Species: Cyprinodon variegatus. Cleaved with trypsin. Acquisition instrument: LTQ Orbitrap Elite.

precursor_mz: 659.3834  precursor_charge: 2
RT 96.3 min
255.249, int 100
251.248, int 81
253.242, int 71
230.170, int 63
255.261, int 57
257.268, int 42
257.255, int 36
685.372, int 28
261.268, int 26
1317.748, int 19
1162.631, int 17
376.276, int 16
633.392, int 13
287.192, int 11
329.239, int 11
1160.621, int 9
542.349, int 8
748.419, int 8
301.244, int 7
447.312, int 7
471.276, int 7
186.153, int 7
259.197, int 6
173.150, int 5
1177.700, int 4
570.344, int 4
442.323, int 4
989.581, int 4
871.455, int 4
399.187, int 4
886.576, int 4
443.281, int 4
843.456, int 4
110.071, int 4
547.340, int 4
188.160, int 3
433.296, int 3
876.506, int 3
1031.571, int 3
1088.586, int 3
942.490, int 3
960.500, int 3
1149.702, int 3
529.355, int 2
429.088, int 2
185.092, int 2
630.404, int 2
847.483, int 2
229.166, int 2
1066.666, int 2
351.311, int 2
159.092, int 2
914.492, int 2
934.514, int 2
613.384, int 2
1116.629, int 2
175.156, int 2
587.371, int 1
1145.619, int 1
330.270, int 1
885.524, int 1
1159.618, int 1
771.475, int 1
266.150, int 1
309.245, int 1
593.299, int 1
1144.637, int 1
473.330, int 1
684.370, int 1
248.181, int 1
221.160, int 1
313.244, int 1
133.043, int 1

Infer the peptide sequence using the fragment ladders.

Given a precursor m/z of 659.3834 and a charge of 2+, the neutral mass equals 1316.752 Da.

Stepping through the y ions from the C-terminus, beginning from water plus a proton (19.018):
y1 376.276: +357.258 = K(+229.16)
y2 447.312: +71.036 = A
y3 633.392: +186.080 = W
y4 748.419: +115.027 = D
y5 847.483: +99.064 = V
y6 934.514: +87.031 = S
y7 1031.571: +97.057 = P
Intact peptide (MH+) less the final y ion: 286.19 = G with the terminal +229.16

b ladder as read from the N-terminus, with a proton (1.007) as the base:
b1 287.192: +286.185 = G with the terminal +229.16
b3 471.276: +184.084 = a gap, perhaps P + S
b4 570.344: +99.068 = V
b5 685.372: +115.028 = D
b6 871.455: +186.083 = W
b7 942.490: +71.035 = A
Whole peptide (MH+, less water) minus the last b ion: 357.26 = K(+229.16)

(tmt)-GPSVDWAK(tmt) is the matched peptide, and its calculated mass is 1316.749 Da.

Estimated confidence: 99%
Peak identities:
- 159.092: imm. W
- 230.170: tag ion
- 259.197: a1
- 287.192: b1
- 376.276: y1
- 443.281: a3
- 447.312: y2
- 471.276: b3
- 542.349: a4
- 570.344: b4
- 633.392: y3
- 685.372: b5
- 748.419: y4
- 843.456: a6
- 847.483: y5
- 871.455: b6
- 914.492: a7
- 934.514: y6
- 942.490: b7
- 1031.571: y7
- 1317.748: prec